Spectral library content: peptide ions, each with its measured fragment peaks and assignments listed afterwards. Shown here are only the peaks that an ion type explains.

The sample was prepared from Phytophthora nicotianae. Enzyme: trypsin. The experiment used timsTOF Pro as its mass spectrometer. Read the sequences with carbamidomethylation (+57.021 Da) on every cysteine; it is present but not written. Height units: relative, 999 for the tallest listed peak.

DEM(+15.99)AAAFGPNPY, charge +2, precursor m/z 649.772
279.137[603] = y2,392.115[202] = b3,416.196[131] = int(FGPN),463.155[428] = b4,470.191[168] = b5-CH4SO,490.229[276] = y4,516.176[95] = b5-H2O,530.226[125] = y5-NH3,534.189[618] = b5,541.228[228] = b6-CH4SO
547.253[617] = y5,587.219[115] = b6-H2O,605.225[774] = b6,677.294[105] = y6-NH3,694.320[902] = y6,734.280[97] = b7-H2O,745.319[136] = b8-CH4SO,748.331[142] = y7-NH3,752.296[999] = b7,765.359[345] = y7
791.310[158] = b8-H2O,809.313[689] = b8,836.393[124] = y8,907.421[120] = y9,1020.411[344] = b10
Confidence: confident, 99%

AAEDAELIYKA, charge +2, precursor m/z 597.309
292.166[89] = int(YK),381.212[222] = y3,429.203[85] = int(DAEL),494.301[183] = y4,607.380[374] = y5,700.317[244] = b7,736.428[594] = y6,807.468[467] = y7,813.410[81] = b8,922.494[907] = y8
1033.520[141] = y9-H2O,1051.536[999] = y9,1122.566[119] = y10
Confidence: confident, 99%

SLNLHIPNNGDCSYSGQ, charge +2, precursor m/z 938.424
291.130[28] = y3,541.232[13] = y5,565.315[16] = b5,661.373[18] = b6-NH3,678.397[131] = b6,701.260[20] = y6,784.852[20] = b14-NH3²⁺,816.292[17] = y7,889.497[18] = b8,987.344[22] = y9
1101.402[15] = y10,1198.452[105] = y11,1422.665[56] = b13,1585.695[83] = b14,1654.743[81] = b15-H2O,1672.733[70] = b15,1711.745[23] = b16-H2O,1729.761[28] = b16,1875.838[999] = prec
Confidence: confident, 99%

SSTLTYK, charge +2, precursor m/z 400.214
304.174[76] = y5-H2O²⁺,310.177[91] = y2,411.226[252] = y3,524.310[258] = y4,607.341[102] = y5-H2O,625.357[999] = y5,653.317[12] = b6,694.384[143] = y6-H2O,712.389[563] = y6
Confidence: confident, 99%

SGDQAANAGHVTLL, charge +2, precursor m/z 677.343
442.162[63] = b5-NH3,459.188[64] = b5,530.231[87] = b6,582.362[59] = y5,602.803[54] = b13-H2O²⁺,639.384[148] = y6,644.268[57] = b7,715.298[68] = b8,824.465[327] = y8,895.508[536] = y9
909.391[82] = b10,966.539[360] = y10,1008.457[227] = b11,1091.488[256] = b12-H2O,1109.500[517] = b12,1353.674[999] = prec
Confidence: confident, 99%